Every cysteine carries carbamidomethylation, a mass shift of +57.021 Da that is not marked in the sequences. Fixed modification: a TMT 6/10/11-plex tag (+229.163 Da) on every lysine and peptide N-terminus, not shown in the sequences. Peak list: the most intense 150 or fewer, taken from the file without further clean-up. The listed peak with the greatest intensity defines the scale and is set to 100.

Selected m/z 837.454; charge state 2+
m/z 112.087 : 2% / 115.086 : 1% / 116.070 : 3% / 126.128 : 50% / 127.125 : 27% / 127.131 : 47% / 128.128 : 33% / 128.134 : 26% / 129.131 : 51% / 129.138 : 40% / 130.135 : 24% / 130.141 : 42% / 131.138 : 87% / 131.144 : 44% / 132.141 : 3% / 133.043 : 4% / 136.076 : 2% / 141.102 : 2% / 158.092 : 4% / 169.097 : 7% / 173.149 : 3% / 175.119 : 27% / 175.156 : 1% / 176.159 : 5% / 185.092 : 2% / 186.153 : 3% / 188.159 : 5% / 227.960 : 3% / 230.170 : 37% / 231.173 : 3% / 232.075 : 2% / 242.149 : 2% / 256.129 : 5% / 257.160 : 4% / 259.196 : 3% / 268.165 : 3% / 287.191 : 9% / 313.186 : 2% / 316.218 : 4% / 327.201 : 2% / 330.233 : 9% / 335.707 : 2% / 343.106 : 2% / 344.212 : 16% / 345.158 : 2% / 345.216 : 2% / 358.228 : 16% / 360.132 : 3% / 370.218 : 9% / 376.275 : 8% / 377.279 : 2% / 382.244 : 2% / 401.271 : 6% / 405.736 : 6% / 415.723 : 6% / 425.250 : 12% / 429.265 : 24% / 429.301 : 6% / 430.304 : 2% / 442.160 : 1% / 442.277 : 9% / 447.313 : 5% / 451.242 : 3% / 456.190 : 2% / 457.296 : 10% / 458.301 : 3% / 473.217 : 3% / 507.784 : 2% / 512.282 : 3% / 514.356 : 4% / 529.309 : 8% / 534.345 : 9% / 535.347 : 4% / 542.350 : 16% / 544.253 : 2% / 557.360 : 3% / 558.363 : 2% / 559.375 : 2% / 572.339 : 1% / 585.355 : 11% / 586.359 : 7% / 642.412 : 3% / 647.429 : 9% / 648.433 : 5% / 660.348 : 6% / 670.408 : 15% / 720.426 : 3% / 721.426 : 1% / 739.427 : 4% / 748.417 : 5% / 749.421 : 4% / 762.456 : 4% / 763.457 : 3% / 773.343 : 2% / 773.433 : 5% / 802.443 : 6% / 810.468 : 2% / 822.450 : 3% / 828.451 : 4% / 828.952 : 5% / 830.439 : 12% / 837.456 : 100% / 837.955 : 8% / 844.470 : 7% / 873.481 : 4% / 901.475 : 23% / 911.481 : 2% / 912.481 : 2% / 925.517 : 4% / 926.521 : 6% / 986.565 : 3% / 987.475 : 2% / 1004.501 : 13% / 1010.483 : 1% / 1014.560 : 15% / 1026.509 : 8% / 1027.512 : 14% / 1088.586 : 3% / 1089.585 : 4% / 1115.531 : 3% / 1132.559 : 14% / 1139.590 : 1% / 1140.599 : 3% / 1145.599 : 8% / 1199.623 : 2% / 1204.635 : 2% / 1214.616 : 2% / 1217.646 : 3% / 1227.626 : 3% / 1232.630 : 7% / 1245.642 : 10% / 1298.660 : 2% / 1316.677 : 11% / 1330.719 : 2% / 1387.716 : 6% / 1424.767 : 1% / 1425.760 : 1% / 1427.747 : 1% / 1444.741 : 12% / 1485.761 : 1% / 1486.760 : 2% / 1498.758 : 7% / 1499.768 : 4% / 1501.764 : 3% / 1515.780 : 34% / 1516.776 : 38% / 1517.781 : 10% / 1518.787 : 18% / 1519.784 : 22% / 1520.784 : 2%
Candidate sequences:
1. GAALQCAIMSPAVR | 0.99
Modifications: only the fixed ones
Molecular formula: C68[13C]4H125N20[15N]O20S2
Intensity explained: 71%
Cleavages seen: 11 of 13
Protein match: Hsc70Cb, isoform G (Hsp110, M9MSL3)
Organism: Drosophila melanogaster
Precursor neutral mass: 1672.893 Da
Order not fixed by the main ion series: P11-V13
Peak identities: {"112.087": "immonium R-NH3", "126.128": "tag reporter", "127.125": "tag reporter", "127.131": "tag reporter", "128.128": "tag reporter", "128.134": "tag reporter", "129.131": "tag reporter", "129.138": "tag reporter", "130.135": "tag reporter", "130.141": "tag reporter", "131.138": "tag reporter", "131.144": "tag reporter", "132.141": "tag reporter iso1", "133.043": "immonium C(cam)", "141.102": "internal PA-CO", "158.092": "y1-NH3", "169.097": "internal PA", "175.119": "y1", "185.092": "internal SP", "230.170": "tag ion", "231.173": "tag ion iso1", "232.075": "internal CA", "242.149": "internal LQ", "256.129": "internal SPA", "257.160": "y2-NH3", "259.196": "a1", "268.165": "internal PAV", "287.191": "b1", "313.186": "internal ALQ", "330.233": "a2", "345.158": "internal CAI", "358.228": "b2", "360.132": "internal QCA", "401.271": "a3", "425.250": "y4-NH3", "429.265": "b3", "442.277": "y4", "473.217": "internal ALQC", "512.282": "y5-NH3", "514.356": "a4", "529.309": "y5", "542.350": "b4", "642.412": "a5", "660.348": "y6", "670.408": "b5", "773.433": "y7", "802.443": "a6", "828.451": "p-H2O^2+", "828.952": "p-H2O^2+ iso1", "830.439": "b6", "837.456": "p^2+", "837.955": "p^2+ iso1", "844.470": "y8", "873.481": "a7", "901.475": "b7", "986.565": "a8", "987.475": "y9-NH3", "1004.501": "y9", "1014.560": "b8", "1115.531": "y10-NH3", "1132.559": "y10", "1145.599": "b9", "1204.635": "a10", "1214.616": "b10-H2O", "1227.626": "y11-H2O", "1232.630": "b10", "1245.642": "y11", "1298.660": "y12-H2O", "1316.677": "y12", "1387.716": "y13"}

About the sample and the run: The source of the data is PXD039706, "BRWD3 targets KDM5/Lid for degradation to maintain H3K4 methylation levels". The sample was taken from Drosophila melanogaster. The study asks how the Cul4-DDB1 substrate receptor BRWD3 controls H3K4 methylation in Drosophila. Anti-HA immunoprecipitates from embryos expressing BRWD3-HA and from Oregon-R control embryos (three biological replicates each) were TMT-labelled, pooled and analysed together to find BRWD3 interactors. Sample details: material: embryos; time: 18-24 h after egg laying; extract: anti-HA immunoprecipitation; mixed conditions: BRWD3-HA IP and Oregon-R control IP, 3 replicates each. The protease here was trypsin. Fragmentation: HCD; instrument: Orbitrap Fusion.